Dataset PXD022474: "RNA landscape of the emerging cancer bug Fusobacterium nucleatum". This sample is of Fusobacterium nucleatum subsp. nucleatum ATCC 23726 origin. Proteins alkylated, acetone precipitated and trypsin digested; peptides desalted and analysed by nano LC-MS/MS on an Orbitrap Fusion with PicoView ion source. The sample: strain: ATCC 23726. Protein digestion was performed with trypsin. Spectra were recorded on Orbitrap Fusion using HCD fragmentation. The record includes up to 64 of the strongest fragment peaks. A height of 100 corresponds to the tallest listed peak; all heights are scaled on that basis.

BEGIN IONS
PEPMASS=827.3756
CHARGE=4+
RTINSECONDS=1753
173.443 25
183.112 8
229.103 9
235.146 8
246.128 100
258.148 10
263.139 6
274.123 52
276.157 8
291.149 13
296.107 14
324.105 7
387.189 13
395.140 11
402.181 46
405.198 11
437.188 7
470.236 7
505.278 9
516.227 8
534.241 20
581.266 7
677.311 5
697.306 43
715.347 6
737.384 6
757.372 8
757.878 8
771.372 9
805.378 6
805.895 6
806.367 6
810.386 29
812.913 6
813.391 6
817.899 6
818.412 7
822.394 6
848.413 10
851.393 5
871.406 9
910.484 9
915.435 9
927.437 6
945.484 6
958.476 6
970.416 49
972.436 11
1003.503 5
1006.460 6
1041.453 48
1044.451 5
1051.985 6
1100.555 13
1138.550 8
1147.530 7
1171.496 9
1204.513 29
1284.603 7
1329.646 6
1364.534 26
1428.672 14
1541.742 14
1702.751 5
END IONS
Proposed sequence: C(+57.02)LQPDTRPGIKFDDEGIC(+57.02)YAC(+57.02)LYEEEK (prob. 0.99)
PTMs: carbamidomethylation on C1, carbamidomethylation on C18 and carbamidomethylation on C21; Calculated monoisotopic mass: 3305.4679 Da; Matched intensity: 63%; Protein: N-acetyl sugar amidotransferase (HMPREF0397_1941, D5RFF6); Protein's organism: Fusobacterium nucleatum; Order not shown by the fragments: C1-L2, P4-R7, P8-I10, K11-D14, E15-G16, E26-K27
Annotation:
mz,ion
246.128,a_2
258.148,y_2-H2O
274.123,b_2
276.157,y_2
387.189,y_3-H2O
395.140,int C(+57.02)YA
402.181,b_3
405.198,y_3
437.188,int IC(+57.02)Y
470.236,int PDTR
516.227,y_4-H2O
534.241,y_4
697.306,y_5
810.386,y_6
813.391,b_14-H2O++
822.394,b_14++
871.406,b_7
915.435,b_16++
970.416,y_7
1041.453,y_8
1051.985,b_18++
1138.550,b_10
1204.513,y_9
1364.534,y_10